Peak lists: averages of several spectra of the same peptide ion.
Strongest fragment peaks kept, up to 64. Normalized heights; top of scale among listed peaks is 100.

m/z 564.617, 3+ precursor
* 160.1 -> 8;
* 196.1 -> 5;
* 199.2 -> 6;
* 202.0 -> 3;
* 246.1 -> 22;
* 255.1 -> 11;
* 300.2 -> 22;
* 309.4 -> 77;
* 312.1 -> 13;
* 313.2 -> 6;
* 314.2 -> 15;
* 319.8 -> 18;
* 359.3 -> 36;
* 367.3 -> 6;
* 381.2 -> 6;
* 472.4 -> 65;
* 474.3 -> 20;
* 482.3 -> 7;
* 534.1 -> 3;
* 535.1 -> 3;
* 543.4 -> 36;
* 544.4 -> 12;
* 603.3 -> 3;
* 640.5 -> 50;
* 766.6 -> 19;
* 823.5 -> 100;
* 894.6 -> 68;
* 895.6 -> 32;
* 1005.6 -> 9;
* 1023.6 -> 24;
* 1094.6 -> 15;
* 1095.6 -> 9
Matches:
- SVIAEAEAGGS[+79.9663]PALIAR (confidence 0.55)
- S[+79.9663]VIAEAEAGGSPALIAR (confidence 0.45)
Fragment matches for the leading candidate:
| m/z | ion |
|---|---|
| 246.1 | y2 |
| 300.2 | b3 |
| 359.3 | y3 |
| 472.4 | y4 |
| 482.3 | b5-H2O |
| 543.4 | y5 |
| 544.4 | y5 isotope |
| 640.5 | y6 |
| 766.6 | y8-H3PO4 |
| 823.5 | y9-H3PO4 |
| 1023.6 | y11-H3PO4 |
| 1094.6 | y12-H3PO4 |
| 1095.6 | y12-H3PO4 isotope |

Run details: The sample was taken from Zea mays. Precursors were fragmented using HCD. Low-resolution MS/MS; allow 0.5 m/z on fragment masses.